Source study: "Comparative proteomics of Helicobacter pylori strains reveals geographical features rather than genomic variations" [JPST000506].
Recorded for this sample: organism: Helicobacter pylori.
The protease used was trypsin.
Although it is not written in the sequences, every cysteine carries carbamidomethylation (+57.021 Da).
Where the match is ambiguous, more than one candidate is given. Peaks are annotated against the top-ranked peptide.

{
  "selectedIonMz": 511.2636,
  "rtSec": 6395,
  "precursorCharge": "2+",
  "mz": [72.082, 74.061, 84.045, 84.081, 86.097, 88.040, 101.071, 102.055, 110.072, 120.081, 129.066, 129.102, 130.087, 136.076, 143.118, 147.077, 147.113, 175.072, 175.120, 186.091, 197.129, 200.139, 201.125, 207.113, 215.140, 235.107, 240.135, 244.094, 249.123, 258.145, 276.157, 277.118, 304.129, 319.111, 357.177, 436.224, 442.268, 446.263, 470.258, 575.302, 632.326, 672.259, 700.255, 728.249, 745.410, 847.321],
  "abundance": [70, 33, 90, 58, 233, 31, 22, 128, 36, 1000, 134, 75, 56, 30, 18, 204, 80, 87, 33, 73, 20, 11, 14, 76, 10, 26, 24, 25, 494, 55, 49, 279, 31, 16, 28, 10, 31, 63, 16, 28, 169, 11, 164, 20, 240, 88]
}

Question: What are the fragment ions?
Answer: 147.113 y1 +K; 276.157 y2 +E; 446.263 y4 +GI; 575.302 y5 +E; 632.326 y6 +G; 745.410 y7 +L; 277.118 b2 +FE; 129.102 y1-H2O; 130.087 y1-NH3; 258.145 y2-H2O; 249.123 a2; 244.094 internal GEG; 357.177 internal LGEG; 84.045 immonium E-H2O; 84.081 immonium K-NH3; 86.097 immonium L/I; 102.055 immonium E; 120.081 immonium F

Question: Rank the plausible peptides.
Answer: FELGEGIEK, confident

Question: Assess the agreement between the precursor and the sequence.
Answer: m/z (calc) = 511.2637; error = -0.1 ppm.

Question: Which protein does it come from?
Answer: Elongation factor Ts (tsf, P55975, Helicobacter pylori), residues 333 to 341.